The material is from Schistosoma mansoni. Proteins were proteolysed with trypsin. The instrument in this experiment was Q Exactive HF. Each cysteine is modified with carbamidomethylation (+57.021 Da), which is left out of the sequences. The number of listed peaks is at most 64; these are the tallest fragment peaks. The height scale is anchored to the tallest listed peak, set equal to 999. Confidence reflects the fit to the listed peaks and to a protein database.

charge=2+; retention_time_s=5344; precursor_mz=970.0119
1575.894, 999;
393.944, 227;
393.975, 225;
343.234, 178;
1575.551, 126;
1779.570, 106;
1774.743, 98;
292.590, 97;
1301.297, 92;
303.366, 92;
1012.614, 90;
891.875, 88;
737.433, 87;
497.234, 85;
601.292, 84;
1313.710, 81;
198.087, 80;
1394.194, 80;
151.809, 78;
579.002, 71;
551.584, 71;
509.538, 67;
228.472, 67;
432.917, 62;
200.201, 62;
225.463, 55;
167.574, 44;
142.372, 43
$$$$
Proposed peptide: [-17.0265]-QASQVSEVDWLGISIPVK (confidence 60%)
Measured neutral mass: 1938.009 Da
Peak identities: [(343.234, "y3"), (497.234, "b5"), (1012.614, "y9")]